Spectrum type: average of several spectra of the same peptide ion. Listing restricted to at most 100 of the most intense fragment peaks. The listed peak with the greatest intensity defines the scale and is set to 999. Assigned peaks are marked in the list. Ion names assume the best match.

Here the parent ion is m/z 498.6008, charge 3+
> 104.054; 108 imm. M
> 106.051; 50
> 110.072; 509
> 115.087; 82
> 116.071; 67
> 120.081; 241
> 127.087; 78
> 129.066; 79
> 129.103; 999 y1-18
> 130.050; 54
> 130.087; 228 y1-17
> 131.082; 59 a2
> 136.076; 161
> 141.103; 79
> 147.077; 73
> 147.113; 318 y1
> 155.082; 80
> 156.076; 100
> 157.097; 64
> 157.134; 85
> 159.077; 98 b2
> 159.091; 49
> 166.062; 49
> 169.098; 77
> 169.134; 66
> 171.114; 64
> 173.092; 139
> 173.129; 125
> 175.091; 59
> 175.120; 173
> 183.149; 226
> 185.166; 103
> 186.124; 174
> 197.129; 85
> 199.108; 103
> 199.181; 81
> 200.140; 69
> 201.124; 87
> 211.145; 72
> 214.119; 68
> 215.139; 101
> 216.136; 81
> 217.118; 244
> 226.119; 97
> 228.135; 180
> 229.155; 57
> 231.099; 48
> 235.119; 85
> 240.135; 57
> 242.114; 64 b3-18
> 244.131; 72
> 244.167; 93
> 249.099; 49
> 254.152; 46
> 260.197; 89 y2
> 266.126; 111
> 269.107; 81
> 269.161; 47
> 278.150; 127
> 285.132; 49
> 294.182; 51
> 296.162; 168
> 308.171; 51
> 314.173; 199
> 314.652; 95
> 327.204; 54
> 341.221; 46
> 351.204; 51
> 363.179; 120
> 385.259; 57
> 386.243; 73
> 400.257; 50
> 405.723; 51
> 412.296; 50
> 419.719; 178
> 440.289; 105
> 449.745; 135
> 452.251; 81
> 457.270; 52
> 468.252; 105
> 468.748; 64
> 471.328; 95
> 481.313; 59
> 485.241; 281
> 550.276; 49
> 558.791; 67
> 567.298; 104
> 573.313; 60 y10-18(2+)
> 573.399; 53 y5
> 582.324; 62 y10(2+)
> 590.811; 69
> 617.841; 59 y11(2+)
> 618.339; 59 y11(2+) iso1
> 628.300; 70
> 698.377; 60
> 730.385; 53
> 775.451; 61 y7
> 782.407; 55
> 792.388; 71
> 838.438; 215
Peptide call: ASTAMEKSN[Deamidated]TIVLK [90%]
Modifications: deamidation on N9 | Intensity explained: 22% | Bonds covered: 7 of 13 | Protein match: Large ribosomal subunit protein uL23 (rplW, P0ADZ0) | Location: 20-33 | Organism: Escherichia coli | Stretches of unproven order: A1-S2, M5-K7, S8-N9, T10-V12

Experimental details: Organism: Escherichia coli. Fragmentation was done with HCD.